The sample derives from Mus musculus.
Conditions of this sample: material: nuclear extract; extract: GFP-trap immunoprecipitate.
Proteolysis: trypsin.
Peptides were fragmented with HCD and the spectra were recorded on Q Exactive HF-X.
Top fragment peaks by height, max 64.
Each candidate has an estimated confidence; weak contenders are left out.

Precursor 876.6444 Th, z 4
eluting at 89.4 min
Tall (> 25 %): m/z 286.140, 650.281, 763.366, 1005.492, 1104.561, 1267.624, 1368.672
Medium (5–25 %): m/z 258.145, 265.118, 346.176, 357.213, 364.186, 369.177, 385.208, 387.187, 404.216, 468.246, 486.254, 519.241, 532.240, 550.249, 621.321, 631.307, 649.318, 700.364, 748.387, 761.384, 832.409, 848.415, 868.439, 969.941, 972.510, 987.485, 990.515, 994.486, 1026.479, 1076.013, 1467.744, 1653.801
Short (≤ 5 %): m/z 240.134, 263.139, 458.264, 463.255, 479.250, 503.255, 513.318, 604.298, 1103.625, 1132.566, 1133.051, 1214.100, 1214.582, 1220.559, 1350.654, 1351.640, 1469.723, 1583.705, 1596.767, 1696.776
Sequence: DGRVFAWGMGTNYQLGTGQDEDAWSPVEMTGK
Confidence: low, 60%
Marked peaks: 761.384 -> y7+, 832.409 -> b7+, 848.415 -> y8+, 1220.559 -> y11+, 1583.705 -> b14+, 1696.776 -> b15+
Probable second peptide in the scan: VGEVTYVELLMDAEGK [z=2] - 286.140 -> b3+, 385.208 -> b4+, 404.216 -> y4+, 486.254 -> b5+, 519.241 -> y5+, 649.318 -> b6+, 650.281 -> y6+, 748.387 -> b7+, 763.366 -> y7+, 990.515 -> b9+, 1005.492 -> y9+, 1104.561 -> y10+, 1267.624 -> y11+, 1368.672 -> y12+, 1467.744 -> y13+, 1653.801 -> y15+